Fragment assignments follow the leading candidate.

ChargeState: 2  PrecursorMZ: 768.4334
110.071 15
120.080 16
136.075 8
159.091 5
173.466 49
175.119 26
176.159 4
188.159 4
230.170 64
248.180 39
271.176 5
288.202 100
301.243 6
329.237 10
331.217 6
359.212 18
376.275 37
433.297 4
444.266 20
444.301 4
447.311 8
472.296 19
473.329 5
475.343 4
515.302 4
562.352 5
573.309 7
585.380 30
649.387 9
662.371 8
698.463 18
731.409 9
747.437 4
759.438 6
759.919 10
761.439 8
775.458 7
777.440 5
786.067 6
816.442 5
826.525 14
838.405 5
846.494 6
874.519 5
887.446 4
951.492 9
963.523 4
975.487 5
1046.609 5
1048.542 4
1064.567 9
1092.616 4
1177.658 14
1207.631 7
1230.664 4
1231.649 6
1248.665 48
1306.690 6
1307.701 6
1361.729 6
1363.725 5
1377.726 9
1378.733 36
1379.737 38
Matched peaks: [(136.075, "imm Y"), (175.119, "y1"), (230.170, "intact tag"), (271.176, "y2-NH3"), (288.202, "y2"), (331.217, "a1"), (359.212, "b1"), (444.301, "a2"), (472.296, "b2"), (585.380, "b3"), (698.463, "b4"), (759.919, "precursor-NH3 2+"), (826.525, "b5"), (838.405, "y6"), (951.492, "y7"), (1064.567, "y8"), (1177.658, "y9"), (1230.664, "b8-H2O"), (1231.649, "b8-NH3"), (1248.665, "b8")]
Match: (tmt)-ELLIQYSD(cam)IR (0.65)

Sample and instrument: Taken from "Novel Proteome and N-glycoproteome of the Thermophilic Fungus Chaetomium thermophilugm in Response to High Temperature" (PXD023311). Material from Thermochaetoides thermophila was analysed. Experimental condition: strain: CGMCC 3.17990; material: mycelium; medium: CCM medium; time: 3 days growth; temperature: 30, 50 and 55 °C mixed in one TMT set; fraction: 3. Cleavage enzyme: trypsin. Instrument and fragmentation method: Q Exactive Plus, HCD.